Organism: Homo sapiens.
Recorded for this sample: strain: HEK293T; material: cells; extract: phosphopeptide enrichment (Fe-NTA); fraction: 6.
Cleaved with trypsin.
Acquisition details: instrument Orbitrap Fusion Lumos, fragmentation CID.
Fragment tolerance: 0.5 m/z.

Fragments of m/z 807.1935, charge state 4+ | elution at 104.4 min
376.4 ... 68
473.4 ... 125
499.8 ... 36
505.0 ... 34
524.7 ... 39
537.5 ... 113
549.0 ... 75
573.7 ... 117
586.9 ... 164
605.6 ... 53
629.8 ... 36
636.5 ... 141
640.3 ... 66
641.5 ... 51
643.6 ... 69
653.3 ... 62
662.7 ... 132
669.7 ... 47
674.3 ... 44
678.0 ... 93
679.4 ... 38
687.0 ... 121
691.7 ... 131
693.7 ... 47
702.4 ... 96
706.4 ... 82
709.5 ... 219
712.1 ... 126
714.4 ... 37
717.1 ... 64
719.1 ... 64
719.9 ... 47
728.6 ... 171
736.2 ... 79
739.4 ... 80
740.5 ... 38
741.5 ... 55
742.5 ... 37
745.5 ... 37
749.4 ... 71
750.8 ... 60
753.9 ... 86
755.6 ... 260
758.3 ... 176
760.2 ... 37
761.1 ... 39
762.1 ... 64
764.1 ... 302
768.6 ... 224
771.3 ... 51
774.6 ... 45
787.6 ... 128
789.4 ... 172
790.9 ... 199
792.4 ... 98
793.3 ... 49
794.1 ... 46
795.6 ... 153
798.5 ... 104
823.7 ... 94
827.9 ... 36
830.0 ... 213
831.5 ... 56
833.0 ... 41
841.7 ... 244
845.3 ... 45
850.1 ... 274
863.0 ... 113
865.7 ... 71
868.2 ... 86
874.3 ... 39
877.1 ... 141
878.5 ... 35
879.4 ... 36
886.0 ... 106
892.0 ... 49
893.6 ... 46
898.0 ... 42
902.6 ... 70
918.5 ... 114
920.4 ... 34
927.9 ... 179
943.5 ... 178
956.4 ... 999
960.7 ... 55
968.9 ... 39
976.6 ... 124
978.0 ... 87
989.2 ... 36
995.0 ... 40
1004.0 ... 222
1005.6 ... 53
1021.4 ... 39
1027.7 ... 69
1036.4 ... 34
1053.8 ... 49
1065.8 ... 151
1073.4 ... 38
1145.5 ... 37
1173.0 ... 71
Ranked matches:
1) (+229.16)-QVETEEAGVVTTATASVNLK(+229.16)VS(+79.97)PK(+229.16): 0.99
Mods: a TMT 6/10/11-plex tag on the N-terminus, a TMT 6/10/11-plex tag on K20, phosphorylation on S22 and a TMT 6/10/11-plex tag on K24; Calculated monoisotopic mass: 3224.7514 Da; Precursor error: -2.0 ppm; Backbone bonds with an ion: 11 of 23; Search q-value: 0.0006; Source protein: PC4 and SFRS1-interacting protein (PSIP1, O75475); Position in protein: 156-179
Ions assigned:
376.4	y1
473.4	y2
640.3	y3
712.1	y8^2
728.6	b12-H2O^2 or y18-H3PO4^3
739.4	y4
740.5	y4+i
764.1	b13-H2O^2
790.9	y10^2
823.7	b14^2
850.1	b15-H2O^2
877.1	y12^2
927.9	y13^2
978.0	y14^2
1065.8	b19^2
1073.4	b8